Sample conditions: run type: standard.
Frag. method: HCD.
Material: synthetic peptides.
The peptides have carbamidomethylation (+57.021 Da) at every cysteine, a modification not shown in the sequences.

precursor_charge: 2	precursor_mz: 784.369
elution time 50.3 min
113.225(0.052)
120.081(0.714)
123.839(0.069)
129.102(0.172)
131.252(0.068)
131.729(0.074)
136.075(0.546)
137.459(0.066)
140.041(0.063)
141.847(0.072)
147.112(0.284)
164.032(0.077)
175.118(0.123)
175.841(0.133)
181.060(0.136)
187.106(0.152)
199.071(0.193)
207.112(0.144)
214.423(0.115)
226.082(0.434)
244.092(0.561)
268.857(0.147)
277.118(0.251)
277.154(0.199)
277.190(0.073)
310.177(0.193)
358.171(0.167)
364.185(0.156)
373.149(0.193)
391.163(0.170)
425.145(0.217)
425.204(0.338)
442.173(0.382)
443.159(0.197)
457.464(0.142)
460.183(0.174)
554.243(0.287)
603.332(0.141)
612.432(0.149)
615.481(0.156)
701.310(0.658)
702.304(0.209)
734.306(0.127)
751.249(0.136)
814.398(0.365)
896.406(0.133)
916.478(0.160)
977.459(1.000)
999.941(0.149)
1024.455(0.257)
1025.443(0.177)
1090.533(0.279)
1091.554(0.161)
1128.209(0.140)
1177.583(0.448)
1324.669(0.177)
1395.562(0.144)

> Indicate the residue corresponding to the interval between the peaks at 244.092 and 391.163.
The residue mass of phenylalanine (F) is 147.068, which matches the gap of 147.071.

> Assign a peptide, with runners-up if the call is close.
#1 ENFSIYIFEYDK [high, 99%]

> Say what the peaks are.
120.081 is imm(F); 129.102 is y1-H2O; 136.075 is imm(Y); 147.112 is y1; 226.082 is b2-H2O; 244.092 is b2; 277.118 is internal-FE; 277.154 is internal-IY; 364.185 is internal-SIY; 373.149 is b3-H2O; 391.163 is b3; 425.204 is y3; 460.183 is b4-H2O; 554.243 is y4; 701.310 is y5; 814.398 is y6; 977.459 is y7; 1090.533 is y8; 1177.583 is y9